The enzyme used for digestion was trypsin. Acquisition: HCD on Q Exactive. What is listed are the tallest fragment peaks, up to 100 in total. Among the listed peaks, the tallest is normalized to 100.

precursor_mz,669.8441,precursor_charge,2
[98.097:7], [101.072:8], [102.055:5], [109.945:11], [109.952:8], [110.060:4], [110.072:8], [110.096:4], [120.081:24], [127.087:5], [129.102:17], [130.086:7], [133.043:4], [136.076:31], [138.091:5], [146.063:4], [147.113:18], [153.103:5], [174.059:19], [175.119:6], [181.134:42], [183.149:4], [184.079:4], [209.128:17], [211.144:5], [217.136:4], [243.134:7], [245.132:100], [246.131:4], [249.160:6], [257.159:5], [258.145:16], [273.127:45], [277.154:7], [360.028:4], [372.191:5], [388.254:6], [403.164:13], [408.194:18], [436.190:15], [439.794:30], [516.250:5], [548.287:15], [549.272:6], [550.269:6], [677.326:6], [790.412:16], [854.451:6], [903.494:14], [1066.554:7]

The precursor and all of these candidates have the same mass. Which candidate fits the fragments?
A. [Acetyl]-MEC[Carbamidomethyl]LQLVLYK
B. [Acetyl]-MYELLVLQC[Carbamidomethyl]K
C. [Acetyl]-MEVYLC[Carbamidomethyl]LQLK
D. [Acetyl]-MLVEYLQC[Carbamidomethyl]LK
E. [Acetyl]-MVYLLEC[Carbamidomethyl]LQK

Selected: E, [Acetyl]-MVYLLEC[Carbamidomethyl]LQK. b and y ions that find a matching peak: 2 for A, 3 for B, 3 for C, 3 for D and 11 for E.

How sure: 90%
Interpreted peaks:
m/z 101.072: imm(Q)
m/z 102.055: imm(E)
m/z 129.102: y1-H2O
m/z 130.086: y1-NH3
m/z 133.043: imm(C(cam))
m/z 136.076: imm(Y)
m/z 146.063: a1
m/z 147.113: y1
m/z 174.059: b1
m/z 243.134: int(LE)
m/z 245.132: a2
m/z 249.160: int(YL-CO)
m/z 257.159: y2-H2O
m/z 258.145: y2-NH3
m/z 273.127: b2
m/z 277.154: int(YL)
m/z 388.254: y3
m/z 403.164: int(LEC[Carbamidomethyl])
m/z 408.194: a3
m/z 436.190: b3
m/z 516.250: int(LLEC[Carbamidomethyl])
m/z 548.287: y4
m/z 549.272: b4
m/z 677.326: y5
m/z 790.412: y6
m/z 903.494: y7
m/z 1066.554: y8